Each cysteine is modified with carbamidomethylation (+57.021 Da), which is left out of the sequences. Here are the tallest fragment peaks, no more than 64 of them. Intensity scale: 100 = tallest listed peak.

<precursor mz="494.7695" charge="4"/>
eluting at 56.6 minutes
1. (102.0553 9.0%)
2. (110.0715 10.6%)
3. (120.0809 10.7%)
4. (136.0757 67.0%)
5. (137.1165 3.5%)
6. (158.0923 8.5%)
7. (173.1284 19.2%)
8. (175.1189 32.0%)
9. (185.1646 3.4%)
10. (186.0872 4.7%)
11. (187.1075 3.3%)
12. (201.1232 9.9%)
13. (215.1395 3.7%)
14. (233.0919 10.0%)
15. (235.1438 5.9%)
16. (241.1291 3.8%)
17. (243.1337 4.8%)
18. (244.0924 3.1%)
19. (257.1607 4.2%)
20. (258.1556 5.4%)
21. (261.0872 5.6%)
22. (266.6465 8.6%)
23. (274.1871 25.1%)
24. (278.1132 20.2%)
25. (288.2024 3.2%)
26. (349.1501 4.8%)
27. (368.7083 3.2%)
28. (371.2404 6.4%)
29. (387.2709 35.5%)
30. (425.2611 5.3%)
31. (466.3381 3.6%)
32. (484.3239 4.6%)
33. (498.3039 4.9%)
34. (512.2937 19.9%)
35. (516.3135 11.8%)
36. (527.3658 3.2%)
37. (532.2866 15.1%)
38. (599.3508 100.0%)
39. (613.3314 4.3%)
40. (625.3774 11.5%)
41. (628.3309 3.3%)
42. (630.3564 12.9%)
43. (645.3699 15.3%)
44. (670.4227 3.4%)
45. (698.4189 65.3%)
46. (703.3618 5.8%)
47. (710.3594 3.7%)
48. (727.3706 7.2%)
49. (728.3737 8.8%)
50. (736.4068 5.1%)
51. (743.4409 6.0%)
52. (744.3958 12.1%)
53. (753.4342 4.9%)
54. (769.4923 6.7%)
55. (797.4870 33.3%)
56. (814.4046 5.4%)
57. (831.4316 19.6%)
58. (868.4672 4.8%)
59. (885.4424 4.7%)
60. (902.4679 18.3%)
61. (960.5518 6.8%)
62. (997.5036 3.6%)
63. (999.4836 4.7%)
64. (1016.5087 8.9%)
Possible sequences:
- TRIIDVVYNASNNELVR | 0.99
Chemical formula: C85H142N26O28
Mass error: +0.1 ppm
Matched intensity: 73%
Protein's organism: Homo sapiens
Measured neutral mass: 1975.049 Da
Residues whose order the peaks leave open: T1-R2
Assigned peaks: 102.0553 [immonium E], 136.0757 [immonium Y], 158.0923 [y1-NH3], 175.1189 [y1], 186.0872 [internal-NA], 215.1395 [internal-EL-CO], 241.1291 [b2-NH3], 243.1337 [internal-EL], 244.0924 [internal-NE], 257.1607 [y2-NH3], 258.1556 [b2], 274.1871 [y2], 278.1132 [internal-YN], 349.1501 [internal-YNA], 371.2404 [b3], 387.2709 [y3], 484.3239 [b4], 498.3039 [y4-H2O], 516.3135 [y4], 599.3508 [b5], 613.3314 [y5-NH3], 630.3564 [y5], 670.4227 [a6], 698.4189 [b6], 727.3706 [y6-NH3], 744.3958 [y6], 769.4923 [a7], 797.4870 [b7], 814.4046 [y7-NH3], 831.4316 [y7], 885.4424 [y8-NH3], 902.4679 [y8], 960.5518 [b8], 999.4836 [y9-NH3], 1016.5087 [y9]

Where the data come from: Sampled organism(s): Homo sapiens. Experimental condition: strain: HEK293; material: cells; extract: total proteome; method: SILAC labelling; fraction: 09. Proteins were proteolysed with trypsin. Fragmentation used: HCD.